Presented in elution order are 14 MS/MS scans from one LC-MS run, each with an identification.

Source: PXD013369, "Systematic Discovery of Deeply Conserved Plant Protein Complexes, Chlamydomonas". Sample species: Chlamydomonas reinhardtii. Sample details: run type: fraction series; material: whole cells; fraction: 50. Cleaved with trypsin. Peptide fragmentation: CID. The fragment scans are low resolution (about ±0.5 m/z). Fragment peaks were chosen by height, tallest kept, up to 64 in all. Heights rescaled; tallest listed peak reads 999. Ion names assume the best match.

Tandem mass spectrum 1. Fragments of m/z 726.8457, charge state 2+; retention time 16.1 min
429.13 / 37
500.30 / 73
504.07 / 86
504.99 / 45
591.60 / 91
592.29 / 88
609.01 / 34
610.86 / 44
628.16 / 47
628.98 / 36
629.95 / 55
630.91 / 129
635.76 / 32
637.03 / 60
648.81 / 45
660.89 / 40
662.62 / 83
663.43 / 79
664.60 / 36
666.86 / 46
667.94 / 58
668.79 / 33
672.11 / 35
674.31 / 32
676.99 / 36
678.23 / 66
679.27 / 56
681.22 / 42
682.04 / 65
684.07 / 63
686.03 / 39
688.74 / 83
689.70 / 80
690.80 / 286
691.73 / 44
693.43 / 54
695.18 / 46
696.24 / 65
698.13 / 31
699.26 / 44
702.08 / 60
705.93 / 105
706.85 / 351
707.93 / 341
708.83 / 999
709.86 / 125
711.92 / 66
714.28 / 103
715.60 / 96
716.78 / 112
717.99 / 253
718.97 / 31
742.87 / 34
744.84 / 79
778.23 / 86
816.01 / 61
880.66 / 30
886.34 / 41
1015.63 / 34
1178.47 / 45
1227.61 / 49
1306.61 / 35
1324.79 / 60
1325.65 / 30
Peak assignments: 696.24 y5; 1227.61 y10; 662.62 y11++ +P; 886.34 b8; 1015.63 b9 +E; 1178.47 b10 +Y; 678.23 y5-H2O; 717.99 precursor-H2O++
Possible sequences:
- KPSDVTEEEYQK [fairly high]
Species: Chlamydomonas reinhardtii

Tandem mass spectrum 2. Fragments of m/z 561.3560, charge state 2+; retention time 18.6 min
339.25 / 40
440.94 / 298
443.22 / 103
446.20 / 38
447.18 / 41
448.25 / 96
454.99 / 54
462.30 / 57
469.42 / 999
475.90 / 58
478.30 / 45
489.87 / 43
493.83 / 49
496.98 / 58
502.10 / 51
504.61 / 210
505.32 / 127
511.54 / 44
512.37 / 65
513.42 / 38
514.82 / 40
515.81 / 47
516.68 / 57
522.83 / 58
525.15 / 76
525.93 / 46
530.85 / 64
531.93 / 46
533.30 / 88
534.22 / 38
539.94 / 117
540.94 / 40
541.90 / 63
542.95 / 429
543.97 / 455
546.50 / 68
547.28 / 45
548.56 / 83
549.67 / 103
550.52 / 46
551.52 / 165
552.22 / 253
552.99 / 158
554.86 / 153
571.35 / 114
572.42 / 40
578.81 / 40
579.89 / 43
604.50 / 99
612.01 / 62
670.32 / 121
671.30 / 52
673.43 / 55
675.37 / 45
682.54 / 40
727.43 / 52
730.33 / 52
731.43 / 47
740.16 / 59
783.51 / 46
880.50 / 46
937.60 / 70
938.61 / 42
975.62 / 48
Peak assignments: 443.22 y5; 571.35 y6 +K; 670.32 y7 +V; 783.51 y8 +L; 880.50 y9 +P; 440.94 y9++; 937.60 y10 +G; 469.42 y10++; 339.25 b4; 975.62 b11; 533.30 b6-H2O; 552.22 precursor-H2O++; 534.22 b6-H2O isotope; 572.42 y6 isotope; 671.30 y7 isotope; 938.61 y10 isotope
Possible sequences:
- LAGPLVKPAGAK [high]
Species: Chlamydomonas reinhardtii

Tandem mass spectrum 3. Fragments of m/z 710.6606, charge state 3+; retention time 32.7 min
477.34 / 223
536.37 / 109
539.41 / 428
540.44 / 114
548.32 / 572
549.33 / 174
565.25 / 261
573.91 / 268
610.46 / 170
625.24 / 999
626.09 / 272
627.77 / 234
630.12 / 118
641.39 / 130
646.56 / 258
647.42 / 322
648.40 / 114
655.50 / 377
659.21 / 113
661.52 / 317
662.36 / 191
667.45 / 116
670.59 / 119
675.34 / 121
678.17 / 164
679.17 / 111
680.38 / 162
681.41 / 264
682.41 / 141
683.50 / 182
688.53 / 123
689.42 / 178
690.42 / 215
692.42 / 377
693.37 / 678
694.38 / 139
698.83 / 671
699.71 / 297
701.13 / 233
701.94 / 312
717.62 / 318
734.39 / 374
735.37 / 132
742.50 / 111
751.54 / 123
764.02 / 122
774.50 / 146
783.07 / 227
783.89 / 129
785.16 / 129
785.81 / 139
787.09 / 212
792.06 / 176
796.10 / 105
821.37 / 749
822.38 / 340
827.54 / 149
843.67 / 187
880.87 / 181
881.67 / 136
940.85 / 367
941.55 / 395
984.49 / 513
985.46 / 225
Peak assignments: 477.34 y4; 548.32 y5 +A; 647.42 y6 +V; 734.39 y7 +S; 821.37 y8 +S; 984.49 y9 +Y; 573.91 b10++; 655.50 b11++ +Y; 698.83 b12++ +S; 742.50 b13++ +S; 792.06 b14++ +V; 827.54 b15++ +A; 549.33 y5 isotope; 648.40 y6 isotope; 735.37 y7 isotope; 822.38 y8 isotope; 985.46 y9 isotope
Possible sequences:
- QKELADTDNMYSSVADQSK [fairly high]
Species: Chlamydomonas reinhardtii

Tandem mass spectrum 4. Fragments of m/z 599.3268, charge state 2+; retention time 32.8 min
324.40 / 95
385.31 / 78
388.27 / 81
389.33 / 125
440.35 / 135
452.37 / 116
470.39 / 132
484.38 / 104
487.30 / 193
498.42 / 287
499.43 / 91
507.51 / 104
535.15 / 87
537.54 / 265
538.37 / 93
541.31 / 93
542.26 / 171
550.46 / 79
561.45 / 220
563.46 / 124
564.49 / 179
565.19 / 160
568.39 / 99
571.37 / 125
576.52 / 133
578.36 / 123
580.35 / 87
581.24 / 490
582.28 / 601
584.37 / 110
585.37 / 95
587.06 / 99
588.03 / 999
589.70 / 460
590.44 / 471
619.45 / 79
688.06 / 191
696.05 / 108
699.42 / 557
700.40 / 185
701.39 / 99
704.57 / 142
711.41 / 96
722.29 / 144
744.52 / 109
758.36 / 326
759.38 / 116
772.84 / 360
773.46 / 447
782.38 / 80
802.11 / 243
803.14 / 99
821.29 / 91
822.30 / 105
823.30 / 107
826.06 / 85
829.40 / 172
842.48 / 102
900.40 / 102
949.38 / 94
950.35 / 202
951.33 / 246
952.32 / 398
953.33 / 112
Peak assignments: 487.30 y4; 758.36 y7 +GVD; 829.40 y8 +A; 900.40 y9 +A; 440.35 b5; 711.41 b8 +GVD; 578.36 b7-H2O; 590.44 precursor-H2O++; 759.38 y7 isotope
Possible sequences:
- ALLAAGVDPQDK [high]
Species: Chlamydomonas reinhardtii

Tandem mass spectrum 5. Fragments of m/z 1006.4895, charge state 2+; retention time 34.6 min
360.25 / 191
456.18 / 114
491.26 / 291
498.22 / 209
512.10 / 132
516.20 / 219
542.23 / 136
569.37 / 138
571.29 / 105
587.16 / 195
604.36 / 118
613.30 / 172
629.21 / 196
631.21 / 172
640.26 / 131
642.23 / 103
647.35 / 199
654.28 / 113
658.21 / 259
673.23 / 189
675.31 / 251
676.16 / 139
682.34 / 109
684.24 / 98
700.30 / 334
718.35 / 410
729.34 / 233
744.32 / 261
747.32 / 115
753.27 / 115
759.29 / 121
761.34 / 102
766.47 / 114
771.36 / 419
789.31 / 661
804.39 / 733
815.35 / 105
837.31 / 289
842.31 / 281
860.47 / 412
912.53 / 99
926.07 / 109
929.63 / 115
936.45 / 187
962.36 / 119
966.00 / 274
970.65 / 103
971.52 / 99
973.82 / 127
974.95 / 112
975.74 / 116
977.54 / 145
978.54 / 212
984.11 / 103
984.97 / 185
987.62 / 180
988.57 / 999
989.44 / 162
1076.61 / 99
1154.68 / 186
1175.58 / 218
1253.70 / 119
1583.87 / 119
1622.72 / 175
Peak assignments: 766.47 y7; 837.31 y8 +A; 936.45 y9 +V; 1154.68 y11 +FA; 1253.70 y12 +V; 1583.87 y16; 759.29 b8; 1076.61 b11 +VFA; 1175.58 b12 +V; 1622.72 b16; 988.57 b10-NH3; 989.44 b10-NH3 isotope
Possible sequences:
- KTQAGGTDVFAVAC[+57.0215]TDGSVK [fairly high]
Species: Chlamydomonas reinhardtii

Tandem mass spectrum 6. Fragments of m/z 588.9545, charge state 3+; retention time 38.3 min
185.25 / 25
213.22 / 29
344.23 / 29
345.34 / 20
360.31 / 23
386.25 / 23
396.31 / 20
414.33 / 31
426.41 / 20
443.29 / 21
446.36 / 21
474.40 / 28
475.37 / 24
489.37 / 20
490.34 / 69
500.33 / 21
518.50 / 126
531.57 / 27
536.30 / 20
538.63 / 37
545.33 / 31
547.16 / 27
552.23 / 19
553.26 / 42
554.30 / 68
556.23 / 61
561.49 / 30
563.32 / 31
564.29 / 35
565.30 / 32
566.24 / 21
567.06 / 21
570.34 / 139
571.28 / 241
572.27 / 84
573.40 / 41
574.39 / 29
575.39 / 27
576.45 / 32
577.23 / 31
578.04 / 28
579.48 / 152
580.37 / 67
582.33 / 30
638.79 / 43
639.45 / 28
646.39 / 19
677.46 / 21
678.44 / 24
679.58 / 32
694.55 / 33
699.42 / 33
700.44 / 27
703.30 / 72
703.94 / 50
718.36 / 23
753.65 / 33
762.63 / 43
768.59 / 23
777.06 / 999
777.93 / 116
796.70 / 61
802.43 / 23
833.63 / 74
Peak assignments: 777.06 y12++; 518.50 y12+++; 360.31 b3 +VLF; 489.37 b4 +E
Possible sequences:
- VLFELPHDDC[+57.0215]NHIR [fairly high]
Species: Chlamydomonas reinhardtii

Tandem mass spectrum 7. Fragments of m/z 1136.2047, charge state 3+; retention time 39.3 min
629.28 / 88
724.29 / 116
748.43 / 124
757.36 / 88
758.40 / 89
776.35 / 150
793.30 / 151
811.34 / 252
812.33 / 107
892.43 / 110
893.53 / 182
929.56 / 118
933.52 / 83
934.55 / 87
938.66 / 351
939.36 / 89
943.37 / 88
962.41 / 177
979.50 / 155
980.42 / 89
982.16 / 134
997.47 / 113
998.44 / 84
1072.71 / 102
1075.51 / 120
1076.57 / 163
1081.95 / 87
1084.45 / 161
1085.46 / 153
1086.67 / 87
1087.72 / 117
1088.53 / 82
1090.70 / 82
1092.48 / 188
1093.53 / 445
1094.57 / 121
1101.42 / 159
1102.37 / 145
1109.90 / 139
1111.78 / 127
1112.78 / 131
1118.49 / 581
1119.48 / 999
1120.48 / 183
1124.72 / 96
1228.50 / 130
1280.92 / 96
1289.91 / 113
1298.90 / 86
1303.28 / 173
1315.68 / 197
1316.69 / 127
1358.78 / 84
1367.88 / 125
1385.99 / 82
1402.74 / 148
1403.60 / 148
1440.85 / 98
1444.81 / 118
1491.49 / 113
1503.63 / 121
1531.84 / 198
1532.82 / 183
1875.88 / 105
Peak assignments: 724.29 y8; 811.34 y9 +S; 997.47 y10 +W; 1084.45 y11 +S; 1228.50 y13 +GS; 1315.68 y14 +S; 1402.74 y15 +S; 1503.63 y16 +T; 1875.88 y20; 938.66 y20++; 982.16 y21++ +S; 1111.78 y24++ +TAS; 1303.28 y28++; 1440.85 y30++ +FK; 1491.49 y31++ +T; 1444.81 b15; 1531.84 b16 +S; 1118.49 b24++; 1298.90 b27++ +SSW; 1385.99 b29++ +SS; 793.30 y9-H2O; 979.50 y10-H2O; 812.33 y9 isotope; 980.42 y10-H2O isotope; 998.44 y10 isotope; 1316.69 y14 isotope; 1403.60 y15 isotope; 1532.82 b16 isotope
Possible sequences:
- LALGATFKPANTTASSPSSTTSSGSSWSSGSSGSSR [fairly high]
Species: Chlamydomonas reinhardtii

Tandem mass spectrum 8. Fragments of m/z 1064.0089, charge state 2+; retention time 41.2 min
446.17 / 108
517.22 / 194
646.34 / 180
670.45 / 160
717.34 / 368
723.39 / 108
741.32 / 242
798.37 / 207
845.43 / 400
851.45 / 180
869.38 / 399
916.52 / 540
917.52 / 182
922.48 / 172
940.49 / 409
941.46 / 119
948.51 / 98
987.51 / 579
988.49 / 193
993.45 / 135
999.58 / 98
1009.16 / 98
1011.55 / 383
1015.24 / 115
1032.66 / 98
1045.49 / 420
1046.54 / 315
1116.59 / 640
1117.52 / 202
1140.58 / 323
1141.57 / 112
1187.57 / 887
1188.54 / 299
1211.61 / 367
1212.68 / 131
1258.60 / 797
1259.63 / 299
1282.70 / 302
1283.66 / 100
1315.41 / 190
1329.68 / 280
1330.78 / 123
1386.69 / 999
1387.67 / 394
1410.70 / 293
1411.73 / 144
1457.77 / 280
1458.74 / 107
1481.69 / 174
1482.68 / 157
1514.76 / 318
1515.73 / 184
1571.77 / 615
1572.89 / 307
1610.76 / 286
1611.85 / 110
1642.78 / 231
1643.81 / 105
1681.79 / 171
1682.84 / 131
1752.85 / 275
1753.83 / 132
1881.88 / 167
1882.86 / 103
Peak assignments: 446.17 y4; 517.22 y5 +A; 646.34 y6 +E; 717.34 y7 +A; 845.43 y8 +Q; 916.52 y9 +A; 987.51 y10 +A; 1116.59 y11 +E; 1187.57 y12 +A; 1258.60 y13 +A; 1329.68 y14 +A; 1386.69 y15 +G; 1457.77 y16 +A; 1514.76 y17 +G; 1571.77 y18 +G; 1642.78 y19 +A; 670.45 b9; 741.32 b10 +A; 798.37 b11 +G; 869.38 b12 +A; 940.49 b13 +A; 1011.55 b14 +A; 1140.58 b15 +E; 1211.61 b16 +A; 1282.70 b17 +A; 1410.70 b18 +Q; 1481.69 b19 +A; 1610.76 b20 +E; 1681.79 b21 +A; 1752.85 b22 +A; 1881.88 b23 +E; 948.51 y22-H2O++; 723.39 b10-H2O; 851.45 b12-H2O; 922.48 b13-H2O; 993.45 b14-H2O or y23++; 917.52 y9 isotope; 941.46 b13 isotope; 988.49 y10 isotope; 1117.52 y11 isotope; 1141.57 b15 isotope; 1188.54 y12 isotope; 1212.68 b16 isotope; 1259.63 y13 isotope; 1283.66 b17 isotope; 1330.78 y14 isotope; 1387.67 y15 isotope; 1411.73 b18 isotope; 1458.74 y16 isotope; 1482.68 b19 isotope; 1515.73 y17 isotope; 1572.89 y18 isotope; 1611.85 b20 isotope; 1643.81 y19 isotope; 1682.84 b21 isotope; 1753.83 b22 isotope; 1882.86 b23 isotope
Possible sequences:
- AAAEAAAGGAGAAAEAAQAEAAEAR [high]
Species: Chlamydomonas reinhardtii

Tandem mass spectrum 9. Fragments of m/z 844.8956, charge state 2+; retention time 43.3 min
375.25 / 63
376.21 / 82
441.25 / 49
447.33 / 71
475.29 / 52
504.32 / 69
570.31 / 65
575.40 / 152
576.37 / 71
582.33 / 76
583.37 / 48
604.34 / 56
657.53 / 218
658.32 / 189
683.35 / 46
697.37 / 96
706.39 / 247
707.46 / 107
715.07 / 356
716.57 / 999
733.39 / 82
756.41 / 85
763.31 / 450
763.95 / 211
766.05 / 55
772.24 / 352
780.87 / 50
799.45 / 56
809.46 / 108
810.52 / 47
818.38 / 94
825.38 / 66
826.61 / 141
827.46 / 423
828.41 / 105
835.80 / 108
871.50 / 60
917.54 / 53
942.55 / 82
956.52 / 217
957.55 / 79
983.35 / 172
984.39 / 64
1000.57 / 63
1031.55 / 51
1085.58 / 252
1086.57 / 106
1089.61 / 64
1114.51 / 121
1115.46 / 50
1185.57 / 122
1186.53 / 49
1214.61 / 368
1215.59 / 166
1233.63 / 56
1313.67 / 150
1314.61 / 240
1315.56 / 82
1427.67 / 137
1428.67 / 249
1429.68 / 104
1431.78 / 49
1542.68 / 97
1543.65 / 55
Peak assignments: 375.25 y3 +IDK; 504.32 y4 +E; 575.40 y5 +A; 706.39 y6 +M; 956.52 y8 +IH; 1085.58 y9 +E; 1214.61 y10 +E; 1313.67 y11 +V; 657.53 y11++; 1428.67 y12 +D; 715.07 y12++; 763.31 y13++ +P; 376.21 b3 +YPD; 475.29 b4 +V; 604.34 b5 +E; 733.39 b6 +E; 983.35 b8 +IH; 1114.51 b9 +M; 1185.57 b10 +A; 1314.61 b11 +E; 1427.67 b12 +I; 1542.68 b13 +D; 772.24 b13++; 825.38 y7-H2O; 447.33 a4; 818.38 a7; 835.80 precursor-H2O++; 707.46 y6 isotope; 957.55 y8 isotope; 984.39 b8 isotope; 1086.57 y9 isotope; 1115.46 b9 isotope; 1186.53 b10 isotope; 1215.59 y10 isotope; 1315.56 b11 isotope; 1429.68 y12 isotope; 1543.65 b13 isotope
Possible sequences:
- YPDVEEIHMAEIDK [high]
Species: Chlamydomonas reinhardtii

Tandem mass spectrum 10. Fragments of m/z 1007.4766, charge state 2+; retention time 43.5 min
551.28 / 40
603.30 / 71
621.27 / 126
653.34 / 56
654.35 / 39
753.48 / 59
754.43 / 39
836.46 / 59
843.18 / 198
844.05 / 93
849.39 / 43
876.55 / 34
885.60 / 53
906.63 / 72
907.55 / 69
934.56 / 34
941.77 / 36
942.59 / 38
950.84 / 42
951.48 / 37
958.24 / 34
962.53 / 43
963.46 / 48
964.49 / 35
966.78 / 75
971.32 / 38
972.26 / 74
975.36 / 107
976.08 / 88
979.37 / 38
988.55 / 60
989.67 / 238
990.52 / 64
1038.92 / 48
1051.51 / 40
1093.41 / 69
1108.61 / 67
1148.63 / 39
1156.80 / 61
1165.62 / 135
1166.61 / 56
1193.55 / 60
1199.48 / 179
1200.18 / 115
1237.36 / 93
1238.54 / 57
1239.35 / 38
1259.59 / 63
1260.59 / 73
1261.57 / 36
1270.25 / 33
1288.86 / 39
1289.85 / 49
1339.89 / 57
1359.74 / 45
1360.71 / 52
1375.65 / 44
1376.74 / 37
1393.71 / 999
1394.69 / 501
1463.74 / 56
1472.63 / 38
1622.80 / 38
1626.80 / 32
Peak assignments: 551.28 y4; 836.46 y7 +GDI; 1051.51 y9 +SQ; 1108.61 y10 +G; 1165.62 y11 +G; 1393.71 y13 +PM; 1622.80 y15 +TQ; 621.27 b5; 849.39 b7 +PM; 963.46 b9 +GG; 1463.74 b14; 1626.80 b15 +Y; 1148.63 y11-NH3; 1375.65 y13-H2O; 603.30 b5-H2O; 1166.61 y11 isotope; 1394.69 y13 isotope
Possible sequences:
- LMM[+15.9949]TQPMGGSQGDIYQIK [fairly high]
- LM[+15.9949]MTQPMGGSQGDIYQIK [very low]
Species: Chlamydomonas reinhardtii

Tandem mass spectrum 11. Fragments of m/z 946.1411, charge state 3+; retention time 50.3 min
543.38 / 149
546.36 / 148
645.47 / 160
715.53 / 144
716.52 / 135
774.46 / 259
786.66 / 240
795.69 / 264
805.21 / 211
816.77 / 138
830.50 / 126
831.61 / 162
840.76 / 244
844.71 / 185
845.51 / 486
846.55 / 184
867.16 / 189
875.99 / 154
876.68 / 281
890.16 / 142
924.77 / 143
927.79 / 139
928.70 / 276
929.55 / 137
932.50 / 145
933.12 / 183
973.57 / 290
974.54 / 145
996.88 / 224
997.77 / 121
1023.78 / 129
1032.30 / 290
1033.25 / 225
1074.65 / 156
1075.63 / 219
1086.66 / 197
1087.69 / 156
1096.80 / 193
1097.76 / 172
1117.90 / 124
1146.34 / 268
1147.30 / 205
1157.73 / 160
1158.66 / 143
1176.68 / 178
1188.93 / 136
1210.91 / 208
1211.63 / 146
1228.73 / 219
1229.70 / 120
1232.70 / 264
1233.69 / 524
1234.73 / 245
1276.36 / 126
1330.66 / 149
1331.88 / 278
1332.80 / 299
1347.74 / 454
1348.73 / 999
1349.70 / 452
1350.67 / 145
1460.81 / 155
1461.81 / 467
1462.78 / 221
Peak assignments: 546.36 y4; 645.47 y5 +V; 774.46 y6 +E; 845.51 y7 +A; 973.57 y8 +Q; 1086.66 y9 +L; 1157.73 y10 +A; 1228.73 y11 +A; 543.38 b5; 715.53 b7 +AT; 805.21 b17++; 840.76 b18++ +A; 875.99 b19++ +A; 932.50 b20++ +L; 996.88 b21++ +Q; 1032.30 b22++ +A; 1096.80 b23++ +E; 1146.34 b24++ +V; 1210.91 b25++ +E; 1331.88 b27++ +EL; 831.61 b18-H2O++; 867.16 b19-H2O++; 846.55 y7 isotope; 974.54 y8 isotope; 1087.69 y9 isotope; 1158.66 y10 isotope; 1229.70 y11 isotope
Possible sequences:
- TQLEAATAAHGEGSGQVAALQAEVEELR [fairly high]
Species: Chlamydomonas reinhardtii

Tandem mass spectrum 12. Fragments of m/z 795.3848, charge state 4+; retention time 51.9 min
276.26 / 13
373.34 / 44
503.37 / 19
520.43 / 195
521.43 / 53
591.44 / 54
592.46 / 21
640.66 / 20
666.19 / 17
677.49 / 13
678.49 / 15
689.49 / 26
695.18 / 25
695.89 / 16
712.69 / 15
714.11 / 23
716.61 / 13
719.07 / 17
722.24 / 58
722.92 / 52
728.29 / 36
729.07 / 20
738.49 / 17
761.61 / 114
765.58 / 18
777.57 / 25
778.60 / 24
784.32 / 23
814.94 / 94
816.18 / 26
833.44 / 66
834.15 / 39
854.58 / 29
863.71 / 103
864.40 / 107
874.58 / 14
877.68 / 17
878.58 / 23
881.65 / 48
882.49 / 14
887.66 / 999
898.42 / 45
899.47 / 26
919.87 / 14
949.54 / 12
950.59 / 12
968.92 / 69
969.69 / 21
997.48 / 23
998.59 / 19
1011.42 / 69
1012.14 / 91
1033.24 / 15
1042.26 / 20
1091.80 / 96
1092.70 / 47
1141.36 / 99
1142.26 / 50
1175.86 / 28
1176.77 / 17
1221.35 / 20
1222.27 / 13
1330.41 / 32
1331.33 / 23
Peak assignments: 520.43 y4; 591.44 y5 +A; 898.42 y7 +C[+57.0215]F; 997.48 y8 +V; 878.58 b8; 714.11 b13++; 1091.80 b21++; 1141.36 b22++ +V; 863.71 b24+++ +C[+57.0215]F; 1330.41 b25++ +A; 1175.86 b11-NH3; 864.40 b17-H2O++ or b17-NH3++; 521.43 y4 isotope; 592.46 y5 isotope; 899.47 y7 isotope; 1176.77 b11-NH3 isotope
Possible sequences:
- KQHQITAAISNSFGFGGHNSVVC[+57.0215]FAPFQE [high]
Species: Chlamydomonas reinhardtii

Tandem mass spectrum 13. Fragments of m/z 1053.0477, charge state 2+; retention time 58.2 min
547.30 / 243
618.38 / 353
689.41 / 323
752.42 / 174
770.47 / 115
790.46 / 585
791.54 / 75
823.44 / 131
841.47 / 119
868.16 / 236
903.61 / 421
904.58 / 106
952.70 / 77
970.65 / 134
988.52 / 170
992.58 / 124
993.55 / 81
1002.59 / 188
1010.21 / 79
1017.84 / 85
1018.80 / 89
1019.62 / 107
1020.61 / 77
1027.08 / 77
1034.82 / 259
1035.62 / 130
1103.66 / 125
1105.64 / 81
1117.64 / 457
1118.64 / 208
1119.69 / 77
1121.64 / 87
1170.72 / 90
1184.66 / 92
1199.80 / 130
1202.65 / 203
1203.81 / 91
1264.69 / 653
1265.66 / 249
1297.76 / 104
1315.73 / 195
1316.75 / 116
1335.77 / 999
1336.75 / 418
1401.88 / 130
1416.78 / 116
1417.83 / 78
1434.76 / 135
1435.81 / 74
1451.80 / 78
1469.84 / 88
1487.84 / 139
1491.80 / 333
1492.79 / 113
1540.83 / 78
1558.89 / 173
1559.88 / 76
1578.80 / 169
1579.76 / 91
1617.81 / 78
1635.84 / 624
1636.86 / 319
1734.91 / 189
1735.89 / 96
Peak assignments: 547.30 y5; 618.38 y6 +A; 689.41 y7 +A; 790.46 y8 +T; 903.61 y9 +L; 1002.59 y10 +V; 1117.64 y11 +D; 1264.69 y12 +F; 1335.77 y13 +A; 1434.76 y14 +V; 1491.80 y15 +G; 1578.80 y16 +S; 1635.84 y17 +G; 1734.91 y18 +V; 868.16 y18++; 770.47 b9; 841.47 b10 +A; 988.52 b11 +F; 1103.66 b12 +D; 1202.65 b13 +V; 1315.73 b14 +L; 1416.78 b15 +T; 1487.84 b16 +A; 1558.89 b17 +A; 1617.81 y17-H2O; 752.42 b9-H2O; 823.44 b10-H2O; 1184.66 b13-H2O; 1297.76 b14-H2O; 1469.84 b16-H2O; 1540.83 b17-H2O; 791.54 y8 isotope; 904.58 y9 isotope; 1118.64 y11 isotope; 1203.81 b13 isotope; 1265.66 y12 isotope; 1316.75 b14 isotope; 1336.75 y13 isotope; 1435.81 y14 isotope; 1492.79 y15 isotope; 1559.88 b17 isotope; 1579.76 y16 isotope; 1636.86 y17 isotope; 1735.89 y18 isotope
Possible sequences:
- EAGIVGSGVAFDVLTAAGSDLR [high]
Species: Chlamydomonas reinhardtii

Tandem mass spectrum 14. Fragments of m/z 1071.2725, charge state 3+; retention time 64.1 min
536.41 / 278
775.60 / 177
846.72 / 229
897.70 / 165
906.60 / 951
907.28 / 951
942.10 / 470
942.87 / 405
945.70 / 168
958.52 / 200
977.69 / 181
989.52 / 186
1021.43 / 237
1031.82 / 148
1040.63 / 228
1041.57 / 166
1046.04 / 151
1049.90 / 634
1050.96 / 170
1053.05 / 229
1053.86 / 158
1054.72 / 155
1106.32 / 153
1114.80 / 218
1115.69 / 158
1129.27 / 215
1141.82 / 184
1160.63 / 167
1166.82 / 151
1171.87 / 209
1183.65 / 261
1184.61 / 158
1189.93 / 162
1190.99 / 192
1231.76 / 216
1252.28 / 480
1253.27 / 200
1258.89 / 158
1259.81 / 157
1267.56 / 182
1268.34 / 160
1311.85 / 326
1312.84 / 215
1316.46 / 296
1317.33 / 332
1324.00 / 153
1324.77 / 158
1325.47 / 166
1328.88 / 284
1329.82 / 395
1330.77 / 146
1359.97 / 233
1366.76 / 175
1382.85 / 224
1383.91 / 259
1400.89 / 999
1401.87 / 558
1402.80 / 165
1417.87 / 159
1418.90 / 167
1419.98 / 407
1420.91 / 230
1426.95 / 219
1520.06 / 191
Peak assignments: 775.60 y7; 846.72 y8 +A; 945.70 y9 +V; 1160.63 y11 +NT; 1231.76 y12 +A; 906.60 y18++; 977.69 y20++ +AA; 1021.43 y21++ +S; 1049.90 y22++ +G; 1106.32 y23++ +L; 1141.82 y24++ +A; 1114.80 b10; 1171.87 b11 +G; 1258.89 b12 +S; 1329.82 b13 +A; 1400.89 b14 +A; 1183.65 b24++; 1311.85 b13-H2O; 1382.85 b14-H2O; 1383.91 b28++ or b14-NH3; 1115.69 b10 isotope; 1259.81 b12 isotope; 1312.84 b13-H2O isotope; 1401.87 b14 isotope
Possible sequences:
- VLLSLYLQALGSAAPSSPLVANTVAEVTSALR [fairly high]